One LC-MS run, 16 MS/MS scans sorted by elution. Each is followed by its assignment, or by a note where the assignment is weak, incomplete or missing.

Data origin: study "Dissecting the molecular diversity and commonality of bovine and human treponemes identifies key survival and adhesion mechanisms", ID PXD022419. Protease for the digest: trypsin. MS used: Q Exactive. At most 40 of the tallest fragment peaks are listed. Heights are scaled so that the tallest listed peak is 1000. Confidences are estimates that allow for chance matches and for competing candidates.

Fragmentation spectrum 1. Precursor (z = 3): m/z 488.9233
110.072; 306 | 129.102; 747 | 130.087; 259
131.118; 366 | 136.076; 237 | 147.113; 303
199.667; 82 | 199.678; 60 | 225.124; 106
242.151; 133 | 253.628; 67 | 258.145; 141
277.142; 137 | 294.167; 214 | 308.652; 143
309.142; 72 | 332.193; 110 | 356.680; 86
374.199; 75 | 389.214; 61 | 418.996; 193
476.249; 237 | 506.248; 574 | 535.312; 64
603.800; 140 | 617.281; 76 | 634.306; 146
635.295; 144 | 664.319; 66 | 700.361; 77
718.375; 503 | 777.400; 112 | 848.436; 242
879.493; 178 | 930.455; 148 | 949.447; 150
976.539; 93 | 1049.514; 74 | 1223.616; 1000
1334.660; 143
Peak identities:
147.113  y1+ +K
332.193  y3+ +GQ
389.214  y4+ +G
476.249  y5+ +S
718.375  y7+ +EL
930.455  y9+ +PN[+0.9840]
1223.616  y11+ +HR
242.151  b2+ +LQ
535.312  b4+ +HR
374.199  b6++ +PN[+0.9840]
129.102  y1-H2O+
130.087  y1-NH3+
258.145  y2-NH3+
700.361  y7-H2O+
603.800  y11-NH3++
1334.660  y12-NH3+
225.124  b2-NH3+
294.167  int(HR)
506.248  int(HRPN[+0.9840])
110.072  immonium H
Possible peptides:
#1 LQHRPN[+0.9840]ELSGGQK, 99%
PTMs: deamidation on N6
Theoretical neutral mass: 1463.7481 Da
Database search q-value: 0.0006
Observed mass: 1463.748 Da

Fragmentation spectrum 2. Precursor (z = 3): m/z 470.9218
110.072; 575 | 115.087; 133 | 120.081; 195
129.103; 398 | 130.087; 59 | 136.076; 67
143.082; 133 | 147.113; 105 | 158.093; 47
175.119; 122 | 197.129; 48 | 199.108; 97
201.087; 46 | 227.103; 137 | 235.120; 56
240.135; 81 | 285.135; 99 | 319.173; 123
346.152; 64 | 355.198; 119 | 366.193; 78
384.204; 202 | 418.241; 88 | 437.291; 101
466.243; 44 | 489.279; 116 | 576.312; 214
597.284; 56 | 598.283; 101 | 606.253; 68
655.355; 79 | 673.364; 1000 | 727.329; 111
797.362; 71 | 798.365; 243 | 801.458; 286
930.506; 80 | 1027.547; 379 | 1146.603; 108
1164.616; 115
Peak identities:
175.119  y1+ +R
319.173  y3+ +GS
418.241  y4+ +V
489.279  y5+ +A
576.312  y6+ +S
673.364  y7+ +P
801.458  y8+ +K
930.506  y9+ +E
1027.547  y10+ +P
1164.616  y11+ +H
384.204  b3+ +VFH
158.093  y1-NH3+
655.355  y7-H2O+
1146.603  y11-H2O+
366.193  b3-H2O+
199.108  int(PE-CO)
227.103  int(PE)
235.120  int(HP)
285.135  int(FH)
355.198  int(PEK)
110.072  immonium H
120.081  immonium F
Possible peptides:
#1 VFHPEKPSAVGSR, 99%
PTMs: none
Theoretical neutral mass: 1409.7415 Da
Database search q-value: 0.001
Observed mass: 1409.744 Da

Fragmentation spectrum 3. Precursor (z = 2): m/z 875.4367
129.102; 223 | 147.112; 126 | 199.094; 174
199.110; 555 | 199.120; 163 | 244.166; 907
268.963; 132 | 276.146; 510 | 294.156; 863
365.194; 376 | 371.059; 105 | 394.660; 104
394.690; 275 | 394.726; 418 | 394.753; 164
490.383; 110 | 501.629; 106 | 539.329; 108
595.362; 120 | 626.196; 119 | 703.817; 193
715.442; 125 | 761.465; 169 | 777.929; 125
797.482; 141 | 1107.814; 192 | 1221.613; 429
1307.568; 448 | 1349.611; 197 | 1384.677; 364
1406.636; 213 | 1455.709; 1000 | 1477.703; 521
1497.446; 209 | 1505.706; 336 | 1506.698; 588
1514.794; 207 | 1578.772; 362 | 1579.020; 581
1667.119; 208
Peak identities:
147.112  y1+ +K
244.166  y2+ +P
761.465  y6+
1221.613  y10+
1384.677  y11+ +Y
1455.709  y12+ +A
294.156  b3+ +GVH
365.194  b4+ +A
1307.568  b11+
1406.636  b12+ +V
703.817  b12++
1505.706  b13+ +V
276.146  b3-H2O+
129.102  a2+
1477.703  a13+
1506.698  b13+ M+1
Possible peptides:
#1 GVHAYSEEDRYVVPK with an M+1 precursor, 99%
PTMs: none
Theoretical neutral mass: 1747.8529 Da
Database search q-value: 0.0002
Observed mass: 1748.859 Da (M+1 peak)

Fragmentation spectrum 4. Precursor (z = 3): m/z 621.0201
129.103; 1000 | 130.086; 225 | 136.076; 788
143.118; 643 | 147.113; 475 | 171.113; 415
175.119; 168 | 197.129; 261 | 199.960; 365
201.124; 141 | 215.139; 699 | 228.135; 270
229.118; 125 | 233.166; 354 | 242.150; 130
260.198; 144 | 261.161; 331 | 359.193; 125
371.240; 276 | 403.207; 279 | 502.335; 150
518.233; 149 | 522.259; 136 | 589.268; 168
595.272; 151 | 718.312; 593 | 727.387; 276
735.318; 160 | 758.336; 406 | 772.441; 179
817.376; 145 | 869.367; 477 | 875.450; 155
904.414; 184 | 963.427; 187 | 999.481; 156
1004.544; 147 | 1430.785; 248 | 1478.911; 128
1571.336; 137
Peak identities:
147.113  y1+ +K
260.198  y2+ +L
502.335  y4+ +NK
875.450  y7+ +EEN[+0.9840]
1430.785  y12+
772.441  y13++ +L
171.113  b2+ +AV
129.103  y1-H2O+
130.086  y1-NH3+
143.118  a2+
Possible peptides:
#1 AVFLINSLKEEN[+0.9840]NKLK, 85%
PTMs: deamidation on N12
Theoretical neutral mass: 1860.0357 Da
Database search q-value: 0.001
Observed mass: 1860.038 Da

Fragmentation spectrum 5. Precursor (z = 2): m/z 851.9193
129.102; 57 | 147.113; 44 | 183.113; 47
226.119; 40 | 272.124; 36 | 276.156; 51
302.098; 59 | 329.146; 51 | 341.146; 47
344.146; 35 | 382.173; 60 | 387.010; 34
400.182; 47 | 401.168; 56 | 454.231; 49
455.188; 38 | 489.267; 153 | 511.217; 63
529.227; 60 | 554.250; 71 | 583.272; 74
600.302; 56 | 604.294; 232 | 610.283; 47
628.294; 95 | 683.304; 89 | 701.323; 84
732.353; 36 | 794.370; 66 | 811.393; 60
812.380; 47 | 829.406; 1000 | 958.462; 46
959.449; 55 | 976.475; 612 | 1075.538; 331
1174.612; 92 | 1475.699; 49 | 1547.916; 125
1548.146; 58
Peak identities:
147.113  y1+ +K
276.156  y2+ +E
489.267  y4+ +NV
604.294  y5+ +N[+0.9840]
732.353  y6+ +Q
829.406  y7+ +P
976.475  y8+ +F
1075.538  y9+ +V
1174.612  y10+ +V
1475.699  y13+ +GDE
400.182  b5+
529.227  b6+ +E
628.294  b7+ +V
129.102  y1-H2O+
811.393  y7-H2O+
812.380  y7-NH3+
958.462  y8-H2O+
959.449  y8-NH3+
382.173  b5-H2O+
511.217  b6-H2O+
610.283  b7-H2O+
600.302  a7+
226.119  int(PQ)
272.124  int(VGD)
302.098  int(GDE)
329.146  int(N[+0.9840]NV)
341.146  int(PQN[+0.9840])
344.146  int(DEV)
401.168  int(VGDE)
455.188  int(PQN[+0.9840]N)
683.304  int(PQN[+0.9840]NVE)
Possible peptides:
#1 AGVGDEVVFPQN[+0.9840]NVEK, 95%
PTMs: deamidation on N12
Theoretical neutral mass: 1701.8210 Da
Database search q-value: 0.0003
Observed mass: 1701.824 Da

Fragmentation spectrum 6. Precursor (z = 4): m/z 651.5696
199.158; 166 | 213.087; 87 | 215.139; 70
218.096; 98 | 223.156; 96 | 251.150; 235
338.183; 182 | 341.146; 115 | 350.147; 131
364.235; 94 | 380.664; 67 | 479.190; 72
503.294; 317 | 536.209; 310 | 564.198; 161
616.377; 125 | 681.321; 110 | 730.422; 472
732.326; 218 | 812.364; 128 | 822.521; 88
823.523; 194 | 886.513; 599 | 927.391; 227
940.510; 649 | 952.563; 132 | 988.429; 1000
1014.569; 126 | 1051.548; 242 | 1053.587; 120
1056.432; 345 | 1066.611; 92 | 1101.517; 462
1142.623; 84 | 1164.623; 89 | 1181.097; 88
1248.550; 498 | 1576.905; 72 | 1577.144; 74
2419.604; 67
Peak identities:
503.294  y5+
616.377  y6+ +L
730.422  y7+ +N
886.513  y9+ +GV
1014.569  y10+ +Q
1142.623  y11+ +Q
564.198  b4+
380.664  b6++ +PV
988.429  b8+ +ID
1101.517  b9+ +L
1248.550  b10+ +M[+15.9949]
213.087  int(PD)
215.139  int(TL)
341.146  int(PDQ)
Possible peptides:
#1 HC[+57.0215]EHPVIDLM[+15.9949]PDQQGVNLGGTLR with an M+1 precursor, 99%
PTMs: carbamidomethylation on C2 and oxidation on M10
Theoretical neutral mass: 2601.2428 Da
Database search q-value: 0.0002
Observed mass: 2602.249 Da (M+1 peak)

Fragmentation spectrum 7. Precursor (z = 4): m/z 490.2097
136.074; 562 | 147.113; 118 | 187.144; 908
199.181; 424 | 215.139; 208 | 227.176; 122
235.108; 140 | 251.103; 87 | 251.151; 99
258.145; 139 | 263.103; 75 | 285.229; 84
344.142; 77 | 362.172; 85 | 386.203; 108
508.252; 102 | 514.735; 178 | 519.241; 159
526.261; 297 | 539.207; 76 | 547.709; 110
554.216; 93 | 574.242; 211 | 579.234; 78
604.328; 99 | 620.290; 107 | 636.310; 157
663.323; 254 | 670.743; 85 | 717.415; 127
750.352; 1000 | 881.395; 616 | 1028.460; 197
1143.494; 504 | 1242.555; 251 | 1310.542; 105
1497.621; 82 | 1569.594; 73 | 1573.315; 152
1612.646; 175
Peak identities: none
Possible peptides: none found
Observed mass: 1956.810 Da

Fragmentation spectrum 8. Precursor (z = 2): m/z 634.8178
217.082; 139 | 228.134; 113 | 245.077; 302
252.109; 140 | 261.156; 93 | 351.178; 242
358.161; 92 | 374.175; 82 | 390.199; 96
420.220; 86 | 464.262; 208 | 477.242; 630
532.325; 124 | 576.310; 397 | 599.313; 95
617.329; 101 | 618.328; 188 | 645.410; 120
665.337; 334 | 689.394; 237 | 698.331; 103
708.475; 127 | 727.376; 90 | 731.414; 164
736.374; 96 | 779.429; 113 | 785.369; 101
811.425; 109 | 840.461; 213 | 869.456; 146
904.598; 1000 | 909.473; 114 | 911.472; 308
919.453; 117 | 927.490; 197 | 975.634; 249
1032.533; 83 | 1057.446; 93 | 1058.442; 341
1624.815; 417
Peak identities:
261.156  y2+ +NK
779.429  y6+
245.077  b2+ +DE
358.161  b3+ +I
217.082  a2+
Possible peptides:
#1 DEIMELYLNK with an M+1 precursor, 60%
Observed mass: 1267.621 Da (M+1 peak)

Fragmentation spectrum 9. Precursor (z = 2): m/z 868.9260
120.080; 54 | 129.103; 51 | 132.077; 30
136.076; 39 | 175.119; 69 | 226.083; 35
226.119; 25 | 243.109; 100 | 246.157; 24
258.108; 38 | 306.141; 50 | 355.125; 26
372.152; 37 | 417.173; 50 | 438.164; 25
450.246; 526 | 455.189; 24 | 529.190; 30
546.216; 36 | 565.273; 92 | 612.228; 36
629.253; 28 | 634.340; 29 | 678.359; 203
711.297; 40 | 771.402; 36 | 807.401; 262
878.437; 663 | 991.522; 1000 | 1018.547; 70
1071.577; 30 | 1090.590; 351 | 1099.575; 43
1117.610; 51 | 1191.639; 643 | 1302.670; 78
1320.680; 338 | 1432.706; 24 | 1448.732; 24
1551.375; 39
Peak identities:
175.119  y1+ +R
246.157  y2+ +A
450.246  y4+ +GF
565.273  y5+ +N[+0.9840]
678.359  y6+ +I
807.401  y7+ +E
878.437  y8+ +A
991.522  y9+ +L
1090.590  y10+ +V
1191.639  y11+ +T
1320.680  y12+ +E
1448.732  y13+ +Q
417.173  b4+
546.216  b5+ +E
1302.670  y12-H2O+
529.190  b5-NH3+
629.253  b6-H2O+
243.109  int(NQ)
258.108  int(QE)
372.152  int(NQE)
120.080  immonium F
Possible peptides:
#1 SSNQETVLAEIN[+0.9840]GFAR, 99%
PTMs: deamidation on N12
Theoretical neutral mass: 1735.8377 Da
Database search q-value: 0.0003
Observed mass: 1735.837 Da

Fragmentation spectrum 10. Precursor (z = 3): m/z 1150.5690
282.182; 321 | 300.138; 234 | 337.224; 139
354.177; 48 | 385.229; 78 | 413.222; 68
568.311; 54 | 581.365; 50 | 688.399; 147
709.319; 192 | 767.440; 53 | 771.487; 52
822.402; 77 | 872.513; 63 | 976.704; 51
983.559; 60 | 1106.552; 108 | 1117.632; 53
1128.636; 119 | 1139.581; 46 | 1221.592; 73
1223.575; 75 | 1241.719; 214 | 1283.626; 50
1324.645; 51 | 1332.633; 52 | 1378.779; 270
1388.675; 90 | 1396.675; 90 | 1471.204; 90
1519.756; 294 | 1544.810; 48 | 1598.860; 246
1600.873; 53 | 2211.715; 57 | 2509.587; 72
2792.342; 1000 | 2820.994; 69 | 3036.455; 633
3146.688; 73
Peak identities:
688.399  y6+
872.513  y8+ +AI
1128.636  y10+ +QQ
1241.719  y11+ +L
1378.779  y12+ +H
1598.860  y14+ +GY
1139.581  y20++
1283.626  y23++ +C[+57.0215]GA
2792.342  y25+ +PE
1396.675  y25++
3036.455  y27+ +PF
282.182  b3+ +IPA
413.222  b4+ +M
983.559  y9-NH3+
300.138  int(PAM)
Possible peptides:
#1 IPAMPFPEC[+57.0215]GAMSQGYIGYHLQQAIGNELKK with an M+1 precursor, 90%
PTMs: carbamidomethylation on C9
Theoretical neutral mass: 3447.6778 Da
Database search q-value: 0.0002
Observed mass: 3448.685 Da (M+1 peak)

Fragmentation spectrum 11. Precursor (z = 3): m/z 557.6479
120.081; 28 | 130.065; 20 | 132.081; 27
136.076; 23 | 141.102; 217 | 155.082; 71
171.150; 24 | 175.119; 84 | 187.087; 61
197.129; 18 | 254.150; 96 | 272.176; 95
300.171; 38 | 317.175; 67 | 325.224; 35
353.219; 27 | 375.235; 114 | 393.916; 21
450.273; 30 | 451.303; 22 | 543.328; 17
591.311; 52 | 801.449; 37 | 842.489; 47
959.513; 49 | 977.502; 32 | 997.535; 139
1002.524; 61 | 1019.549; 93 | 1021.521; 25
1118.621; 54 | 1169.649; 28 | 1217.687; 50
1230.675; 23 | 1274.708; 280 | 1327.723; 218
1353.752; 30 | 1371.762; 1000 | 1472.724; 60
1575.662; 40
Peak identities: none
Possible peptides: no confident match
Observed mass: 1669.922 Da

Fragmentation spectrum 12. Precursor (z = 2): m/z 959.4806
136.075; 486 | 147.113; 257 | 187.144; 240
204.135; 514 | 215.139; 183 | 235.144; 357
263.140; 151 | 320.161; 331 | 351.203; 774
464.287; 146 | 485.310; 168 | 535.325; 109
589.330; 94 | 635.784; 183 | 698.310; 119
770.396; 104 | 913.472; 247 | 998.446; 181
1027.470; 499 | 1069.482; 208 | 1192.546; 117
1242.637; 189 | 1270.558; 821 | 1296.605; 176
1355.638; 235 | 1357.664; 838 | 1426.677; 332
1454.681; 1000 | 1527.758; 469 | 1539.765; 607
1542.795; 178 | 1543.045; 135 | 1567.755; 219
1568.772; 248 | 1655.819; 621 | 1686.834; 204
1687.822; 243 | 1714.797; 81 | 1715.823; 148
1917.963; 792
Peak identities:
147.113  y1+ +K
204.135  y2+ +G
351.203  y3+ +F
464.287  y4+ +I
535.325  y5+ +A
913.472  y8+ +NE[+21.9819]I
1242.637  y11+ +TLD
1357.664  y12+ +D
1527.758  y14+ +GI
1655.819  y16+ +GA
263.140  b2+ +VY
320.161  b3+ +G
1270.558  b12+
1454.681  b14+ +IA
1567.755  b15+ +I
235.144  a2+
1426.677  a14+
1539.765  a15+
1917.963  prec+
187.144  int(TL-CO)
215.139  int(TL)
136.075  immonium Y
Possible peptides:
#1 VYGAGIDTLDNEIAIFGK and a sodium ion in place of a proton (+21.982 Da), position not fixed by the fragments, 90%
Observed mass: 1916.947 Da

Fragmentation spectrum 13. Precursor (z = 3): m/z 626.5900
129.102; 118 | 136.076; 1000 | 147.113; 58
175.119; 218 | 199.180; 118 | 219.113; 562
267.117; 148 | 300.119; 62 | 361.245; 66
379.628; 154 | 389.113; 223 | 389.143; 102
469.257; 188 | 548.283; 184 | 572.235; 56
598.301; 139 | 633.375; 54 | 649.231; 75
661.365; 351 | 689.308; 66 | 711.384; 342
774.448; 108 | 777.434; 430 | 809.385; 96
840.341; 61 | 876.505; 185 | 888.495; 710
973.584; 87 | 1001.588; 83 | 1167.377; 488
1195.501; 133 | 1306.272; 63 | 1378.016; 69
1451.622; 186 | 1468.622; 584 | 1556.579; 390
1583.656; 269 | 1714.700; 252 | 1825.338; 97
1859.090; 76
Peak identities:
175.119  y1+ +R
469.257  y3+ +FF
598.301  y4+ +E
711.384  y5+ +L
1195.501  y9+
1468.622  y11+ +C[+57.0215]L
1583.656  y12+ +D
1714.700  y13+ +M
572.235  y13+++
1167.377  b9+
1556.579  b12+ +LEF
267.117  a2+
136.076  immonium Y
Possible peptides:
#1 YMDC[+57.0215]LPAYDLEFFR with a calcium ion in place of two protons (+37.947 Da) (unlocalised), 90%
Observed mass: 1876.748 Da

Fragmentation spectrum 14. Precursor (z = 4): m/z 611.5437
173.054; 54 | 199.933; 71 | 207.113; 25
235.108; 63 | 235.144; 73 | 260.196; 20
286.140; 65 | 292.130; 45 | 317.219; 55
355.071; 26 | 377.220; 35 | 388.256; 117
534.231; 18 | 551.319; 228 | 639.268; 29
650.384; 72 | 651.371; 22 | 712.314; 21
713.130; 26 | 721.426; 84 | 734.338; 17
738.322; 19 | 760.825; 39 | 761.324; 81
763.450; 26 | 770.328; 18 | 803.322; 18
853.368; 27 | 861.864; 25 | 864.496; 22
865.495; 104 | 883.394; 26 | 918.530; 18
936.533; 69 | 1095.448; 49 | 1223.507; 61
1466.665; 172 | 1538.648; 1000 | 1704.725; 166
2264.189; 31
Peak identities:
260.196  y2+ +IK
317.219  y3+ +G
388.256  y4+ +A
551.319  y5+ +Y
650.384  y6+ +V
721.426  y7+ +A
1095.448  b9+
1223.507  b10+ +Q
1538.648  b13+ +ISD
1704.725  b15-H2O+
235.144  a2+
207.113  int(YA-CO)
235.108  int(YA)
292.130  int(YAG)
Possible peptides:
#1 VYNFAGLYEQISDPSAVYAGIK with a calcium ion in place of two protons (+37.947 Da); the site is not settled, 40%
Observed mass: 2442.146 Da

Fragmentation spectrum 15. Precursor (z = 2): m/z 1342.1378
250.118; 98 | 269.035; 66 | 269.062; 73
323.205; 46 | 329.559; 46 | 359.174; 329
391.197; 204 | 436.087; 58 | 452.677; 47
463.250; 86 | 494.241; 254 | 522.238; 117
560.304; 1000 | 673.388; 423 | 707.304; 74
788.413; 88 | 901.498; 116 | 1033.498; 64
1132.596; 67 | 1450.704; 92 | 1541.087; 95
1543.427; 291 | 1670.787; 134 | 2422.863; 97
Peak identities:
463.250  y4+
560.304  y5+ +P
673.388  y6+ +L
788.413  y7+ +D
901.498  y8+ +I
1450.704  y13+
1670.787  y15+ +GY
359.174  b3+ +MIN
522.238  b4+ +Y
494.241  a4+
391.197  int(INY)
Possible peptides:
#1 MINYITEFGYGDFTEIDLPSQTK with an M+1 precursor, 90%
PTMs: none
Theoretical neutral mass: 2681.2571 Da
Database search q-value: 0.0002
Observed mass: 2682.261 Da (M+1 peak)

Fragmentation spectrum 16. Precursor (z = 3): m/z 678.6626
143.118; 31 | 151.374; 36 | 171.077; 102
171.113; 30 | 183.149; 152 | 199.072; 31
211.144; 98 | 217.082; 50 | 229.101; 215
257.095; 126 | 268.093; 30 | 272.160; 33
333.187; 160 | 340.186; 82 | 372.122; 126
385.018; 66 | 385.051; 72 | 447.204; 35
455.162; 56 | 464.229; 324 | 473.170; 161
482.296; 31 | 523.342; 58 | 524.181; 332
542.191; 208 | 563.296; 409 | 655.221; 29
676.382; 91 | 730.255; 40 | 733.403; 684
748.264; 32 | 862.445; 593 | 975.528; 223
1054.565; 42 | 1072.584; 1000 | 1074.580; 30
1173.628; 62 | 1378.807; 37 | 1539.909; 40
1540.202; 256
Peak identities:
333.187  y3+ +GTR
464.229  y4+ +M
563.296  y5+ +V
676.382  y6+ +L
733.403  y7+ +G
862.445  y8+ +E
975.528  y9+ +L
1072.584  y10+ +P
1173.628  y11+ +T
257.095  b2+ +C[+39.9949]I
372.122  b3+ +D
473.170  b4+ +T
748.264  b7+ +SMG
447.204  y4-NH3+
1054.565  y10-H2O+
455.162  b4-H2O+
542.191  b5-H2O+
730.255  b7-H2O+
229.101  a2+
143.118  int(GL-CO)
171.113  int(GL)
183.149  int(PL-CO)
199.072  int(DT-H2O)
211.144  int(PL)
217.082  int(DT)
272.160  int(GLT)
340.186  int(PLE)
Possible peptides:
#1 C[+39.9949]IDTSMGLTPLEGLVMGTR, 75%
Observed mass: 2032.966 Da